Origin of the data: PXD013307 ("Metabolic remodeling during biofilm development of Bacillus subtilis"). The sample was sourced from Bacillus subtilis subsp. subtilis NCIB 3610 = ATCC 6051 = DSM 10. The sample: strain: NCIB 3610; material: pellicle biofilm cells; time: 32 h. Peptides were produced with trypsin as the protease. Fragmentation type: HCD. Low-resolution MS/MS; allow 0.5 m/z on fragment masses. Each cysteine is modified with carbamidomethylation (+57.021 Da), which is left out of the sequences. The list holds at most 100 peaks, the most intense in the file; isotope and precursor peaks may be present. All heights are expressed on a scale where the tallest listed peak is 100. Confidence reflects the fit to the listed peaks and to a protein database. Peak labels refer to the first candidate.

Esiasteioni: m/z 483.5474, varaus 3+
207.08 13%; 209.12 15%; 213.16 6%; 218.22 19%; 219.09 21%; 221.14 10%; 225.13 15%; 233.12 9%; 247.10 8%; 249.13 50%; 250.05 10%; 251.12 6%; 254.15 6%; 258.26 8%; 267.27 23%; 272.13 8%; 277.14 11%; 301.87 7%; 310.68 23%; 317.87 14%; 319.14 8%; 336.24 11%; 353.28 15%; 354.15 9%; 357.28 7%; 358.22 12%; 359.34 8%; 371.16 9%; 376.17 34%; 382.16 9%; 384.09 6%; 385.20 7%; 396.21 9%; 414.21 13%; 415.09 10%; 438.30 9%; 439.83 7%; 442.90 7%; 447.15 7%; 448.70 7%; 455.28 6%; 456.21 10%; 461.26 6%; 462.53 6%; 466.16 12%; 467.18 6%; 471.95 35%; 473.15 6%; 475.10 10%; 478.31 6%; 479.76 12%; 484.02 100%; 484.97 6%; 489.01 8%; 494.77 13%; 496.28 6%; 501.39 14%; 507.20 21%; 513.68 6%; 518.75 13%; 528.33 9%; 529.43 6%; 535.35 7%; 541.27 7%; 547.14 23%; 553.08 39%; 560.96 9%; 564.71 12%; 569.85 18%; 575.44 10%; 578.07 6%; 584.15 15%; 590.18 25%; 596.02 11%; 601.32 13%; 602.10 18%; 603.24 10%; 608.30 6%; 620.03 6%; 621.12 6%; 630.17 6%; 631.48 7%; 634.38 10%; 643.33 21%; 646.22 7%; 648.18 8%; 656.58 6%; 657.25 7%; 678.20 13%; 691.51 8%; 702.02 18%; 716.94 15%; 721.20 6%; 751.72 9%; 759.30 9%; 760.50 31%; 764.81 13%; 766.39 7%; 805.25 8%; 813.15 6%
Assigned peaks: y3 +HYK (447.15) | y5 +GA (575.44) | y7 +DD (805.25) | y8++ +H (471.95) | y9++ +I (528.33) | y10++ +F (602.10) | b2 +DM (247.10) | b4 +FI (507.20) | b6 +HD (759.30) | b8++ +DG (466.16) | b3-H2O (376.17) | a2 (219.09)
Likeliest peptide: DMFIHDDGAHYK
ID confidence: 99%
Chemical formula: C64H89N17O20S; Theoretical neutral mass: 1447.6190 Da; Precursor error: +0.9 ppm; Bonds covered: 8 of 11; Protein match: Two-component system WalR/WalK regulatory protein YycH (yycH, Q794W0); Protein positions: 64-75; Observed mass: 1447.620 Da; Order not fixed by the main ion series: D1-M2, H10-K12